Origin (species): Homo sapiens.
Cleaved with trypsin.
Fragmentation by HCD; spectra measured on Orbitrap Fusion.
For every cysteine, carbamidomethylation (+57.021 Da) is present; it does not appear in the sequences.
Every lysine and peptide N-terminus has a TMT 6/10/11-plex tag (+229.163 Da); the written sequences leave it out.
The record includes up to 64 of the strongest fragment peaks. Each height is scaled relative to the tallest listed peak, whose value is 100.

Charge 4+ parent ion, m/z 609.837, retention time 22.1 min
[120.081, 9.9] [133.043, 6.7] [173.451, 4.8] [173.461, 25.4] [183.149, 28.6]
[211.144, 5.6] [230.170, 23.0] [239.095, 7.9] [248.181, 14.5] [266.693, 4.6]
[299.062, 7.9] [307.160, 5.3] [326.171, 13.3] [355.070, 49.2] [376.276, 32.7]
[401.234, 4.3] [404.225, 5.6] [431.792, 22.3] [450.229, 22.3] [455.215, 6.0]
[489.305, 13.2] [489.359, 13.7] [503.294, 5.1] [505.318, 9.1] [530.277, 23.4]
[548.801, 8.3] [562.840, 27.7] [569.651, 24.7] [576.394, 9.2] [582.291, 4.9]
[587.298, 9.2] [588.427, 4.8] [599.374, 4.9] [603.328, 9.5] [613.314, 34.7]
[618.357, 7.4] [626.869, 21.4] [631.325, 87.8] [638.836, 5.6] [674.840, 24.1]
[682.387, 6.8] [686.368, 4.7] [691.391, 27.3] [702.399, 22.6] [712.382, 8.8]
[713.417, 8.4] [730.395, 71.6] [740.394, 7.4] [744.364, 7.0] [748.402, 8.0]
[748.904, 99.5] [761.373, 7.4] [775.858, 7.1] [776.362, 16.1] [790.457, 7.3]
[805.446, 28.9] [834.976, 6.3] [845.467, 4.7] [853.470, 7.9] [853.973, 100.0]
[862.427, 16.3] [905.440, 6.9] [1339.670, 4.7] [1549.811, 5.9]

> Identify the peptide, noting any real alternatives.
NGETVPIDEQFDKEK
Match confidence: 0.99

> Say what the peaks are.
- 120.081: Imm-F
- 183.149: internal-PI-CO
- 211.144: internal-PI
- 230.170: cleaved tag
- 326.171: internal-PID
- 376.276: y1
- 401.234: b2
- 431.792: y3^2
- 455.215: internal-PIDE
- 489.305: y4^2
- 505.318: y2
- 530.277: b3
- 562.840: y5^2
- 569.651: y10^3
- 603.328: a4
- 613.314: b4-H2O
- 618.357: y6-NH3^2
- 626.869: y6^2
- 631.325: b4
- 682.387: y7-H2O^2
- 691.391: y7^2
- 702.399: a5
- 712.382: b5-H2O
- 730.395: b5
- 740.394: y8-NH3^2
- 748.904: y8^2
- 805.446: y9^2
- 845.467: y10-NH3^2
- 853.973: y10^2

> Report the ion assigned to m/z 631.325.
The m/z 631.325 peak is b4, meaning the first 4 residues (NGET), charge 1+.

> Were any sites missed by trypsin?
1, on the C-terminal side of K13.

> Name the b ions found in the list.
b2, b3, b4 and b5.

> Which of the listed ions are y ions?
y1, y2, y3, y4, y5, y6, y7, y8, y9 and y10.